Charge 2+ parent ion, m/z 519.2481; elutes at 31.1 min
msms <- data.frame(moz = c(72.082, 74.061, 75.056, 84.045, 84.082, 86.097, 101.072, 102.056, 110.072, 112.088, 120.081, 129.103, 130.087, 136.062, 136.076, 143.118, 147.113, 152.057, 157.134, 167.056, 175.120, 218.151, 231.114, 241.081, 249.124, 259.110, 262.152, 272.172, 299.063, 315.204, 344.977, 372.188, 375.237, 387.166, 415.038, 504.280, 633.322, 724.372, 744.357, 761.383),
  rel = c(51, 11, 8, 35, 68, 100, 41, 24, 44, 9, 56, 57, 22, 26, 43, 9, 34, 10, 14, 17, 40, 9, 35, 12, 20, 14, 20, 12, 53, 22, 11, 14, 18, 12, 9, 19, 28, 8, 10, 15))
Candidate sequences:
#1 EFQEELSR: 99%
Chemical formula: C44H68N12O17
Calculated mass: 1036.4825 Da
Mass error: -0.9 ppm
Bonds covered: 6 of 7
From protein: Centromere protein F (CENPF, P49454)
Protein positions: 395-402
Species: Homo sapiens
Precursor neutral mass: 1036.482 Da
Order taken from the database: E1-F2
Peak identities: 84.045 E-H2O immonium, 86.097 L/I immonium, 101.072 Q immonium, 102.056 a1, 112.088 R-NH3 immonium, 120.081 F immonium, 175.120 y1, 249.124 a2, 259.110 b2-H2O, 262.152 y2, 372.188 y6-H2O++, 375.237 y3, 387.166 b3-H2O, 504.280 y4, 633.322 y5, 744.357 y6-NH3, 761.383 y6

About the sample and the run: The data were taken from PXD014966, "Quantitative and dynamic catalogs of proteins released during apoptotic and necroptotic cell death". The sample was prepared from Homo sapiens. Digestion of the proteins employed trypsin. The technique used to fragment the peptides was HCD.